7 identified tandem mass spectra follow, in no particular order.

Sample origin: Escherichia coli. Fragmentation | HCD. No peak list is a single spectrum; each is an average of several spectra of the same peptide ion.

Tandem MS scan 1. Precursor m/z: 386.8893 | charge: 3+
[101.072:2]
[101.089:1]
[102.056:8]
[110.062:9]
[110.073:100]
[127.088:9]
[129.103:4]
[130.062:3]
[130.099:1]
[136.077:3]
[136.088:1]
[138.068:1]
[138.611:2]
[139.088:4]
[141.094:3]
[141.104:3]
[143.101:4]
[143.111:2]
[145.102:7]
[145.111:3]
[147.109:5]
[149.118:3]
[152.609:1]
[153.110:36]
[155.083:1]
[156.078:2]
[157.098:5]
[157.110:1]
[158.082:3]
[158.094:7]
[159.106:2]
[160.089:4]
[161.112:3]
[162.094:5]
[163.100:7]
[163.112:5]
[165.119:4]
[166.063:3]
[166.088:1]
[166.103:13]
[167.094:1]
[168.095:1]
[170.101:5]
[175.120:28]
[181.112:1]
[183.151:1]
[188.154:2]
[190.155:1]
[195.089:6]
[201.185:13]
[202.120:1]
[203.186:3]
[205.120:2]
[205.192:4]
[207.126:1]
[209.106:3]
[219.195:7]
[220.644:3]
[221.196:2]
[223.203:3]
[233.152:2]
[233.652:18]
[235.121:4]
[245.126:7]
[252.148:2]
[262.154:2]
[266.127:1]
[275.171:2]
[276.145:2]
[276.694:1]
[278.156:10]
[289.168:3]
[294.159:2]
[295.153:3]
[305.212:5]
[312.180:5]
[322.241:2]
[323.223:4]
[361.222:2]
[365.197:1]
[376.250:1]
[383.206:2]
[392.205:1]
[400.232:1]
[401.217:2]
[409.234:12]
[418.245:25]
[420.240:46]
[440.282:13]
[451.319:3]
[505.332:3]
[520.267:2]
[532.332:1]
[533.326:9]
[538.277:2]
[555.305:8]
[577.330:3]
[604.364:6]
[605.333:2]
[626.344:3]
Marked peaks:
y1 175.120
y2 262.154
y3 361.222
y3++ 181.112
y4 418.245
y5 555.305
y5++ 278.156
y6 626.344
b1 420.240
b2 533.326
b3 604.364
y1-H2O 157.110
y1-NH3 158.094
y2-NH3 245.126
y4-H2O 400.232
y4-NH3 401.217
y5-NH3 538.277
a2 505.332
internal-GV-CO 129.103
internal-GV 157.098
internal-HG-CO 167.094
internal-HG 195.089
internal-AH 209.106
internal-AHG 266.127
internal-HGV 294.159
internal-AHGV 365.197
immonium H 110.073
whole tag 305.212
Match: (+304.21)-DIAHGVSR (near certain)
Organism: Escherichia coli
Stretches of unproven order: none

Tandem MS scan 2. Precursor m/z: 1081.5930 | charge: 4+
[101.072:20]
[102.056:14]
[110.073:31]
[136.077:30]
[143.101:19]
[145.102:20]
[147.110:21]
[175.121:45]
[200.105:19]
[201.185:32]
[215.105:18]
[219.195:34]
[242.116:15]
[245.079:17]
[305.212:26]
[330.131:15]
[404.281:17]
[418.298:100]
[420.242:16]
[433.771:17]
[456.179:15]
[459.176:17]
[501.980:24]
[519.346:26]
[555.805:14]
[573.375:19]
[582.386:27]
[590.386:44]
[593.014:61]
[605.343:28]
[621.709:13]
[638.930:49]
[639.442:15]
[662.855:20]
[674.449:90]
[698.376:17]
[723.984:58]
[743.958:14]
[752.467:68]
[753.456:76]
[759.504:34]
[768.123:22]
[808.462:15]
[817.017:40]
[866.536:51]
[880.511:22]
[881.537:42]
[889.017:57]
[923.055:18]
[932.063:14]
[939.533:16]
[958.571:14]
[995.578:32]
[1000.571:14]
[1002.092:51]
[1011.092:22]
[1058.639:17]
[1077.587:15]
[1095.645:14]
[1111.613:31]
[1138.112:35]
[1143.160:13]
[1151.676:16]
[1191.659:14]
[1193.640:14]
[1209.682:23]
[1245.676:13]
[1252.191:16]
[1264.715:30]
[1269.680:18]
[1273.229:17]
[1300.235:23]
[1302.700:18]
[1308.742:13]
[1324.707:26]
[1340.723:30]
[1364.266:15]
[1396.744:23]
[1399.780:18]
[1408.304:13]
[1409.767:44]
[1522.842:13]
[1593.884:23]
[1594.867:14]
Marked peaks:
y1 175.121
y5 573.375
y13++ 752.467
y13+++ 501.980
y16++ 889.017
y16+++ 593.014
y21++ 1151.676
y21+++ 768.123
y24++ 1273.229
y25++ 1308.742
y27++ 1408.304
y29+++ 1000.571
y37+++ 1302.700
b1 418.298
b2 519.346
b3 590.386
b4 753.456
b5 866.536
b6 995.578
b8 1209.682
b9 1324.707
y13-NH3++ 743.958
y21-NH3++ 1143.160
y24-NH3++ 1264.715
y25-NH3++ 1300.235
y26-NH3++ 1364.266
y27-NH3++ 1399.780
b8-H2O 1191.659
internal-AQ 200.105
internal-DV 215.105
internal-ED 245.079
internal-DVD 330.131
internal-EDVD 459.176
immonium Q 101.072
immonium E 102.056
immonium Y 136.077
whole tag 305.212
Match: (+304.21)-ITAYIEDVDALAQAGADIIAIDGTDRPRPVPVETLLAR (very likely)
Organism: Escherichia coli
Stretches of unproven order: D7-V8, A10-L11, A12-Q13, G15-D17, I18-D22, G23-D25, R26-E33, T34-A37

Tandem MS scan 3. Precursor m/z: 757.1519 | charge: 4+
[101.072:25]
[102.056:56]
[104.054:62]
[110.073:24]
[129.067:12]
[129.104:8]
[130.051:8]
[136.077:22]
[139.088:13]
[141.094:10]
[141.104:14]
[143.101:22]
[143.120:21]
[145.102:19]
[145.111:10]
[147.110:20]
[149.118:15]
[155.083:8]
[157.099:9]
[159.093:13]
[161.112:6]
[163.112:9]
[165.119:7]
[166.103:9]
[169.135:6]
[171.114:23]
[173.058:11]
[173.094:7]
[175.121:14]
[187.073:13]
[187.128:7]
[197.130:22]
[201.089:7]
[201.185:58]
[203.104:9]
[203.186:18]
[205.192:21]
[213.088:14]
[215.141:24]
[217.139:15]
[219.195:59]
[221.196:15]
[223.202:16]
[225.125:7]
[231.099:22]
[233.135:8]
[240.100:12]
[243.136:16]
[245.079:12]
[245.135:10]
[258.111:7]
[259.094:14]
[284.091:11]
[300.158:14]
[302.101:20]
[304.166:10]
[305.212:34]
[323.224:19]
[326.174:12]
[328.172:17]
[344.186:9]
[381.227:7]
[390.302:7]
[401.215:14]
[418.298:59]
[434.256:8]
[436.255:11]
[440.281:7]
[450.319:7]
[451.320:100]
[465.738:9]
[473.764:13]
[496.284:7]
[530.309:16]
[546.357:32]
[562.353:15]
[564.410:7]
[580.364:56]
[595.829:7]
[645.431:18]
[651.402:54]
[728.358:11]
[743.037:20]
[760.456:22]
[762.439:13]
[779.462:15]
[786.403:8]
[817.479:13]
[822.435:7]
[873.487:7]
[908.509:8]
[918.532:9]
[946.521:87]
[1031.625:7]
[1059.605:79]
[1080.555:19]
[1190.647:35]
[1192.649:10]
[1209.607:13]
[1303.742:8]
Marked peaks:
y1 451.320
y2 580.364
y3 651.402
y4 779.462
y5 908.509
y7 1080.555
y8 1209.607
b1 418.298
b2 546.357
b3 645.431
b4 760.456
b5 817.479
b6 946.521
b7 1059.605
b8 1190.647
b9 1303.742
y2-H2O 562.353
y4-NH3 762.439
y4-H2O++ 381.227
a1 390.302
a6 918.532
a7 1031.625
internal-DGE-H2O 284.091
internal-GEL 300.158
internal-DGE 302.101
internal-LTE-H2O 326.174
internal-LTE 344.186
immonium Q 101.072
immonium E 102.056
immonium M 104.054
whole tag 305.212
Match: (+304.21)-IQVDGELMLTELGLEGDEQAEK(+304.21) (near certain)
Organism: Escherichia coli
Stretches of unproven order: T10-L14, G16-D17

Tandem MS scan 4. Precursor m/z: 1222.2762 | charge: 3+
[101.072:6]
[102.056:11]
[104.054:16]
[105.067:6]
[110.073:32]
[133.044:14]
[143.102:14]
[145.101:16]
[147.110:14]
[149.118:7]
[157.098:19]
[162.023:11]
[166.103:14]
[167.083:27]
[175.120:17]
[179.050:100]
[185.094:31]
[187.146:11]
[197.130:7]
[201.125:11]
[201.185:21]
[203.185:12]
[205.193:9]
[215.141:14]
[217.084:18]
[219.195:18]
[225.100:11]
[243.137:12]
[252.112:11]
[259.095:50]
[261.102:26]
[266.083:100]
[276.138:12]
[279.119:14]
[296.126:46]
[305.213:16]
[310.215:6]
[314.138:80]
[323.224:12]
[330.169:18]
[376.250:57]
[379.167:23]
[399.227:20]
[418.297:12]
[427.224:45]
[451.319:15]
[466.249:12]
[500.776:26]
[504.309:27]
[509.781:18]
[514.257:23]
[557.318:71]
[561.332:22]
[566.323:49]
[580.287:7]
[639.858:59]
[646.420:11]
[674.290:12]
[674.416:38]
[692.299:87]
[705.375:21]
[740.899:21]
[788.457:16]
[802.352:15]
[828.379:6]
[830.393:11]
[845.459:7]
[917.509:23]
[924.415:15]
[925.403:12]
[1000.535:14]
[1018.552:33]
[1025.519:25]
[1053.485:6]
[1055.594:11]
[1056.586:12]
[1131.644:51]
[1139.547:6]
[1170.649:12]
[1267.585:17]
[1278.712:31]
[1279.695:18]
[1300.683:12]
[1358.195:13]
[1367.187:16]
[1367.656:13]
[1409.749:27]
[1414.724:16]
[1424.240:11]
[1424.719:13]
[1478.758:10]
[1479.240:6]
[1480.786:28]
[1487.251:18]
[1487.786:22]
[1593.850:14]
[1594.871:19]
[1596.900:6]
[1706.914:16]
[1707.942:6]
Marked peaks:
y1 179.050
y2 266.083
y3 379.167
y6 692.299
y22++ 1267.585
b1 376.250
b2 504.309
b3 561.332
b4 674.416
b5 788.457
b6 917.509
b7 1018.552
b8 1131.644
b9 1278.712
b10 1409.749
b11 1480.786
b12 1593.850
b13 1706.914
b24++ 1487.251
y6-H2O 674.290
y7-H2O 802.352
y10-H2O 1139.547
b7-H2O 1000.535
b22-NH3++ 1358.195
b23-NH3++ 1414.724
b24-NH3++ 1478.758
a4 646.420
internal-PSE-H2O 296.126
internal-PSE 314.138
internal-LES 330.169
internal-PSEL 427.224
internal-HSIQ 466.249
internal-PSELS 514.257
immonium Q 101.072
immonium E 102.056
immonium M 104.054
immonium H 110.073
immonium C(cam) 133.044
whole tag 305.213
b9 13C 1279.695
b24-NH3++ 13C 1479.240
b12 13C 1594.871
b13 13C 1707.942
Match: (+304.21)-AQGINETLFMALITLESQENHSIQPSELSC(+57.02) (near certain)
Organism: Escherichia coli
Stretches of unproven order: T14-Q24, P25-E27

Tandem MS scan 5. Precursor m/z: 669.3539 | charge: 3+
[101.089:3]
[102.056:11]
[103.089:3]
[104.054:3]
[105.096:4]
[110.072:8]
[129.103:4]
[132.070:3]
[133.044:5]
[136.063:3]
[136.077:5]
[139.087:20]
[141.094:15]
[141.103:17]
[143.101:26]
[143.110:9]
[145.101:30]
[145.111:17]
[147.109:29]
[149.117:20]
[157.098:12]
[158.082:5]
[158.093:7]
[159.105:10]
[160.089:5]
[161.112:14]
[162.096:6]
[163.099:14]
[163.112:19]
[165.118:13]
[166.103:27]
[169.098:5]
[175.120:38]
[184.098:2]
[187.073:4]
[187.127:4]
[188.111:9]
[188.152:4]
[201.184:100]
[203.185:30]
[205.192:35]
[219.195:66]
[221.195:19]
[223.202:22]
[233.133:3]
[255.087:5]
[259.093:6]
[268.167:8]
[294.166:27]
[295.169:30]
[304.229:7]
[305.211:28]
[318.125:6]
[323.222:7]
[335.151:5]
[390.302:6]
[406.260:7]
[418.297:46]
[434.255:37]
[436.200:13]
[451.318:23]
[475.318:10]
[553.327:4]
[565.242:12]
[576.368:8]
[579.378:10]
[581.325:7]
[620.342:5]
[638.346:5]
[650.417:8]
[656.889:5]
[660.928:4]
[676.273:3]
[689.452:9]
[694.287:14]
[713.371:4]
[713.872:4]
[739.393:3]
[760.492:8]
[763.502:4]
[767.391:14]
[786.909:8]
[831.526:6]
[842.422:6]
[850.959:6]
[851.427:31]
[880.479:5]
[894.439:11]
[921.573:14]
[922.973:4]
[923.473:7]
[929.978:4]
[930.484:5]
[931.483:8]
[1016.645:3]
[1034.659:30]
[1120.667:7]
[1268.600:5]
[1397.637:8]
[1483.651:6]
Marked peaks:
y1 175.120
y2 335.151
y3 436.200
y4 565.242
y5 694.287
y7++ 620.342
y9++ 713.371
y10++ 786.909
b1 434.255
b2 581.325
b3 638.346
b4 767.391
b5 880.479
b6++ 656.889
y1-NH3 158.093
y2-NH3 318.125
y5-H2O 676.273
a1 406.260
a2 553.327
a4 739.393
immonium E 102.056
immonium C(cam) 133.044
whole tag 305.211
y9++ 13C 713.872
Match: (+304.21)-EFGELK(+304.21)EETC(+57.02)R (near certain)
Organism: Escherichia coli
Stretches of unproven order: none

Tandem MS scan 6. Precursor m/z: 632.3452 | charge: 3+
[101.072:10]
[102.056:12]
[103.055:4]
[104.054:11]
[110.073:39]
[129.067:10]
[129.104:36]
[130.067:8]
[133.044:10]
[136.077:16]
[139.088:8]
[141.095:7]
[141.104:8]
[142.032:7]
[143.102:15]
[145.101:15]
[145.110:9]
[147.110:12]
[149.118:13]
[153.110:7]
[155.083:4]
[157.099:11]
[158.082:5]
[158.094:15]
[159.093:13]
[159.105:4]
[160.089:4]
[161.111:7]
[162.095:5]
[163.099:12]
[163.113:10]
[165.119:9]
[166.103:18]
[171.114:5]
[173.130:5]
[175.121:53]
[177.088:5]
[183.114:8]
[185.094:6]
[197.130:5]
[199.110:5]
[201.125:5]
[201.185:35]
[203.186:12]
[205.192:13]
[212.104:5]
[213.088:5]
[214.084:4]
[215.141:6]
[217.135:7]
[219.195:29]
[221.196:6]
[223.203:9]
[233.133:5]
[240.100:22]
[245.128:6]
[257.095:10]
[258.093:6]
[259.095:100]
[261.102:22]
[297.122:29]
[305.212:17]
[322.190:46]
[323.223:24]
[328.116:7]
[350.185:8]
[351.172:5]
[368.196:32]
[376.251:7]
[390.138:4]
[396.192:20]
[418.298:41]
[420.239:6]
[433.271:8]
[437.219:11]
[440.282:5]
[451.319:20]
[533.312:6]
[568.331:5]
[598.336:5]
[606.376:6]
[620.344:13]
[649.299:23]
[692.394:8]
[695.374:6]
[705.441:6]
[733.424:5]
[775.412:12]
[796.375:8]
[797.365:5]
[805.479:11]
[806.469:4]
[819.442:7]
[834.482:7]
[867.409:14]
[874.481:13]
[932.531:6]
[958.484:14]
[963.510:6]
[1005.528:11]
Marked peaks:
y1 175.121
y5 533.312
y6 620.344
y7 733.424
y8 834.482
y9 963.510
b1 418.298
b5 819.442
b6 932.531
y1-NH3 158.094
y2-NH3 245.128
immonium E 102.056
immonium C(cam) 133.044
whole tag 305.212
Match: (+304.21)-IPSGC(+57.02)IETLSASLSR (very likely)
Organism: Escherichia coli
Stretches of unproven order: P2-C5, A11-S14

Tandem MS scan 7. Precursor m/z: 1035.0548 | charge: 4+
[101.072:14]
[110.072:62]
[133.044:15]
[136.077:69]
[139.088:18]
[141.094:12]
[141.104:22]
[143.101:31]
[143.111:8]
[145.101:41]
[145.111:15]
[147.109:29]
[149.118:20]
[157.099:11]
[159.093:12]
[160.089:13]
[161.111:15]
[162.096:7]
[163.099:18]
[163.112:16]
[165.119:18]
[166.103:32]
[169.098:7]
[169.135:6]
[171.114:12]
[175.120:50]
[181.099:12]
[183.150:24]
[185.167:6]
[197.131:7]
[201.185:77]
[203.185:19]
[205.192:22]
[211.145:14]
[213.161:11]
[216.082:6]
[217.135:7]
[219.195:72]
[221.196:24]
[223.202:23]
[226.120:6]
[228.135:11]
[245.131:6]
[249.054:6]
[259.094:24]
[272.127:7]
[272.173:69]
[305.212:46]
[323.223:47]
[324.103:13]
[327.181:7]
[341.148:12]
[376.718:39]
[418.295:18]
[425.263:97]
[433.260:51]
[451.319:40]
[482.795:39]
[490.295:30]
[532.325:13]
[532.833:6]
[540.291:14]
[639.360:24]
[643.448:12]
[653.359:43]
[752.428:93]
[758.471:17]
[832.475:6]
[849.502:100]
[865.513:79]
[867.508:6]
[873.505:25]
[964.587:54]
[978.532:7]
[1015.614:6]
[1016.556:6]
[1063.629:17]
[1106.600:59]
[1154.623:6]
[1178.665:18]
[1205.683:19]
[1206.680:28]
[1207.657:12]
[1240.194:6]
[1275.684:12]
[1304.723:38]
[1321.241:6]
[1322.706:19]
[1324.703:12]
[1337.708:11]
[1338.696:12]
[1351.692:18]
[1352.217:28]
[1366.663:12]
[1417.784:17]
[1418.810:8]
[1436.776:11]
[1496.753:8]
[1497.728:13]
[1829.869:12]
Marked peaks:
y1 175.120
y3 425.263
y4 540.291
y5 639.360
y6++ 376.718
y7 849.502
y8 978.532
y10 1106.600
y11 1205.683
y13 1496.753
y16 1829.869
y21++ 1351.692
b2 490.295
b3 653.359
b4 752.428
b5 865.513
b6 964.587
b7 1063.629
b8 1178.665
b10 1322.706
b16++ 1154.623
b19++ 1321.241
y7-NH3 832.475
b10-H2O 1304.723
b11-H2O 1417.784
b11-NH3 1418.810
internal-GI 171.114
internal-IP-CO 183.150
internal-VL-CO 185.167
internal-IP 211.145
internal-VL 213.161
internal-VAG 228.135
internal-VDG 272.127
internal-YC(+57.02) 324.103
internal-PLK(+304.21) 643.448
internal-PLK(+304.21)D 758.471
internal-PLK(+304.21)DN(+0.98) 873.505
immonium Q 101.072
immonium H 110.072
immonium C(cam) 133.044
immonium Y 136.077
whole tag 305.212
y11 13C 1206.680
Match: (+304.21)-GQYVLVVDGSIPLK(+304.21)DN(+0.98)GIYC(+57.02)MVAGEPIVDHIR (near certain)
Organism: Escherichia coli
Stretches of unproven order: G1-Q2, G9-S10, P12-N16, G17-Y19, C20-M21, A23-G24, H30-I31